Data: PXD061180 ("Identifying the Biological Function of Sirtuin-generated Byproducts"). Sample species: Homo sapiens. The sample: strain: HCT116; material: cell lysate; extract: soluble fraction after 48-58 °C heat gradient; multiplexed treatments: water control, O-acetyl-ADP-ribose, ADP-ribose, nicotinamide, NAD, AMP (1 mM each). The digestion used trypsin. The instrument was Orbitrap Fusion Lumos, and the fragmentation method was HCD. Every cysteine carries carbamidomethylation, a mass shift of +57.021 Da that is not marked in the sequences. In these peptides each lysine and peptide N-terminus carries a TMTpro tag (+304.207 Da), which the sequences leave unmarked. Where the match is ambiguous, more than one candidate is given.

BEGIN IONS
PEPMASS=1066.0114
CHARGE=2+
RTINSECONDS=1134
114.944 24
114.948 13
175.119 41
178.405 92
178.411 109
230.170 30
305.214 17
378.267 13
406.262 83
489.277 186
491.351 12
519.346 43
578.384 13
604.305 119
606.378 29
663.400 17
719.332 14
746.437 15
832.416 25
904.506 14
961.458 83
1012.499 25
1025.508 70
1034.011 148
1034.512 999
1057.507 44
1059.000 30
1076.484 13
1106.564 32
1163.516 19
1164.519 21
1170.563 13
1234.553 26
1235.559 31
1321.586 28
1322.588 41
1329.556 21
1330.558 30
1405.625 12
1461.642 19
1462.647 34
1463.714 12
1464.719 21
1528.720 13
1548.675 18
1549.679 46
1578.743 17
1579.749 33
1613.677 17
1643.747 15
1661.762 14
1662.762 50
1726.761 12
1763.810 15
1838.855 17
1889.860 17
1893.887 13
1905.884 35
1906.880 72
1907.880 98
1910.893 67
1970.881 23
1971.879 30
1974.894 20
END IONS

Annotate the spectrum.
y1 = 175.12; y4 = 489.28; y5 = 604.31; y6 = 719.33; y7 = 832.42; y8 = 961.46; y9 = 1076.48; y10 = 1163.52; y11 = 1234.55; y12 = 1321.59; b1 = 406.26; b2 = 519.35; b3 = 606.38; b4 = 663.40; b9 = 1170.56; y14-CH4SO = 1461.64; y15-CH4SO = 1548.68; y16-CH4SO = 1661.76; b5-CH4SO = 746.44; b7-CH4SO = 904.51; b9-CH4SO = 1106.56; b12-CH4SO = 1463.71; b13-CH4SO = 1578.74; a1 = 378.27; a2 = 491.35; a3 = 578.38; parent-CH4SO^2+ = 1034.01; intact tag = 305.21; y10 iso1 = 1164.52; y11 iso1 = 1235.56; y12 iso1 = 1322.59; b12-CH4SO iso1 = 1464.72

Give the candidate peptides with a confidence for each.
1) TLSGM(ox)SASDELDDSQVR | 99%

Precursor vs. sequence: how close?
+0.5 ppm, based on a calculated m/z of 1066.0108.

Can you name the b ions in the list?
b1, b2, b3, b4 and b9.

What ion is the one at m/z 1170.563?
At m/z 1170.563 the ion is b9, which denotes the first 9 residues (TLSGMSASD), charge 1+.

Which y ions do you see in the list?
y1, y4, y5, y6, y7, y8, y9, y10, y11 and y12.